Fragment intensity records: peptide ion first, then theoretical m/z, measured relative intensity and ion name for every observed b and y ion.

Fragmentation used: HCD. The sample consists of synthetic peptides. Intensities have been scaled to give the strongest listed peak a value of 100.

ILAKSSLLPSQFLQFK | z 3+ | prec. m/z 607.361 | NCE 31
147.113	24	y1
227.175	28	b2
268.166	4	y4^2
294.181	26	y2
298.213	4	b3
357.231	3	b7^2
422.240	13	y3
426.307	3	b4
497.771	100	y8^2
535.324	19	y4
600.372	32	b6
682.392	35	y5
713.456	73	b7
810.451	20	y6
826.540	50	b8
897.483	42	y7
994.536	59	y8

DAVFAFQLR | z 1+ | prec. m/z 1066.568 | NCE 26
175.119	24	y1
286.140	5	b3
288.203	2	y2
433.208	4	b4
504.245	13	b5
563.330	2	y4
634.367	2	y5
651.314	7	b6
779.372	9	b7
880.504	3	y7
892.456	7	b8
951.541	100	y8

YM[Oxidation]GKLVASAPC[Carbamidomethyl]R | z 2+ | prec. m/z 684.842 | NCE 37
175.119	11	y1
311.106	21	b2
335.150	1	y2
368.127	9	b3
432.202	20	y3
496.222	5	b4
501.282	4	y9^2
503.239	13	y4
529.792	3	y10^2
590.271	37	y5
603.310	6	y11^2
609.307	6	b5
661.309	97	y6
708.375	3	b6
760.377	100	y7
779.412	1	b7
873.461	95	y8
1001.556	9	y9
1058.578	52	y10

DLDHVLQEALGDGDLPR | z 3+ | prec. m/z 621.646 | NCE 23
229.118	1	b2
272.172	9	y2
365.180	2	y7^2
385.256	7	y3
411.211	4	b7^2
421.722	13	y8^2
457.241	3	y9^2
475.733	34	b8^2
500.283	6	y4
511.251	66	b9^2
557.304	23	y5
567.793	18	b10^2
580.273	2	b5
596.304	8	b11^2
653.817	3	b12^2
672.331	25	y6
682.328	1	b13^2
693.357	6	b6
729.353	100	y7
739.842	2	b14^2
796.384	1	b15^2
821.415	8	b7
842.437	22	y8
913.474	3	y9
950.458	18	b8
1021.495	53	b9
1042.516	1	y10
1134.579	4	b10

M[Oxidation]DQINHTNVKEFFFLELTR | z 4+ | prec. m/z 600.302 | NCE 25
175.119	6	y1
195.129	1	y3^2
259.650	3	y4^2
263.070	9	b2
276.167	15	y2
316.192	17	y5^2
378.161	3	b6^2
389.251	43	y3
389.727	7	y6^2
391.128	7	b3
428.685	2	b7^2
463.261	1	y7^2
485.706	2	b8^2
491.898	3	b12^3
504.212	3	b4
518.293	100	y4
535.240	4	b9^2
540.921	17	b13^3
589.943	14	b14^3
594.318	6	y14^3
627.638	9	b15^3
631.377	57	y5
663.809	3	b11^2
665.364	2	y10^2
670.027	8	y16^3
712.713	12	y17^3
714.898	2	y11^2
737.343	7	b12^2
751.055	13	y18^3
771.919	6	y12^2
778.446	22	y6
810.877	19	b13^2
822.443	6	y13^2
884.412	26	b14^2
925.514	4	y7
940.954	5	b15^2
970.405	2	b8
1005.475	2	b16^2
1069.473	8	b9

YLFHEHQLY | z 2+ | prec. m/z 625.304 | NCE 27
182.081	12	y1
277.155	21	b2
295.165	15	y2
413.696	2	y6^2
414.195	6	b6^2
424.223	2	b3
478.225	100	b7^2
487.230	14	y7^2
534.767	42	b8^2
543.772	9	y8^2
560.283	6	y4
561.282	5	b4
689.325	5	y5
690.325	9	b5
826.384	13	y6
827.383	33	b6
955.442	25	b7
973.453	25	y7
1068.526	4	b8
1086.537	3	y8

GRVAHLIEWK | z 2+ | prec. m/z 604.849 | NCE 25
147.113	47	y1
333.192	82	y2
438.756	65	b8^2
462.235	23	y3
531.796	28	b9^2
575.319	17	y4
634.378	20	b6
688.403	11	y5
747.462	44	b7
825.462	8	y6
876.505	100	b8
1062.584	21	b9

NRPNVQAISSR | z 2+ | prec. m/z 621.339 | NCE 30
175.119	17	y1
262.151	3	y2
271.151	39	b2
349.183	3	y3
355.191	2	b6^2
390.709	8	b7^2
482.247	3	b4
486.267	28	y9^2
533.304	7	y5
564.318	3	y10^2
581.315	3	b5
661.363	11	y6
709.374	8	b6
760.431	3	y7
780.411	13	b7
874.474	3	y8
893.495	16	b8
971.527	100	y9
980.527	2	b9
1067.559	11	b10